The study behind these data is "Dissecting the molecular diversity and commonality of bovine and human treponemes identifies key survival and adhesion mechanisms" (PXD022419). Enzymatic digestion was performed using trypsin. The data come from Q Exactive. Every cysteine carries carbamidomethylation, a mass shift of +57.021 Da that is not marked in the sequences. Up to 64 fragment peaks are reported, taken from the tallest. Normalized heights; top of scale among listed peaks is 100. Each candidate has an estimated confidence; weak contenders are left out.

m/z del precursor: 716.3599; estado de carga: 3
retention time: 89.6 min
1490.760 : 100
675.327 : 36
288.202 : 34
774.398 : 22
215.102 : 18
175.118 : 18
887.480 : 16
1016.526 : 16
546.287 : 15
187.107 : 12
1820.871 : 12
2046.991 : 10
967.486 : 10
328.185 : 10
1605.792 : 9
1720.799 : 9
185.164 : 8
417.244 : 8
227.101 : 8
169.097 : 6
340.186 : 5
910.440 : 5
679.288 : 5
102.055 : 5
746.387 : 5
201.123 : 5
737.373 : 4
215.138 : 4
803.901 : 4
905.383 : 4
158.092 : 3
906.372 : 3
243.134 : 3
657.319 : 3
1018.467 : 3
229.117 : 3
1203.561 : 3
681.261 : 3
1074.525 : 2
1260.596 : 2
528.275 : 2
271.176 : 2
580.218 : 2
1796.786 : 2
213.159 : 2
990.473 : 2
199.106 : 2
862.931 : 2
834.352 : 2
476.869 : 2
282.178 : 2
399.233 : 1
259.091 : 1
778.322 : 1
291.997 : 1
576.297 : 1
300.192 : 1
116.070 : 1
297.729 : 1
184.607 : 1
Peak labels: y12 = 1490.760, y5 = 675.327, y2 = 288.202, y6 = 774.398, b2 = 215.102, y1 = 175.118, y7 = 887.480, y8 = 1016.526, y4 = 546.287, a2 = 187.107, b3 = 328.185, y13 = 1605.792, int LV-CO = 185.164, y3 = 417.244, y15++ = 910.440, immonium E = 102.055, int DL-CO = 201.123, y12-NH3++ = 737.373, int IE-CO = 215.138, b8 = 905.383, y1-NH3 = 158.092, int IE = 243.134, b9 = 1018.467, int DL = 229.117, b11 = 1260.596, y4-H2O = 528.275, y2-NH3 = 271.176, int LV = 213.159, a9 = 990.473, y3-H2O = 399.233, int EE = 259.091, a3 = 300.192
Potential peptides:
1) VDLVDDPELIELVEEEIR with a sodium ion in place of a proton (+21.982 Da) (unlocalised) (fairly high)
Source protein: Elongation factor Tu (tuf, A0AA87NW34) | Residues: 138-155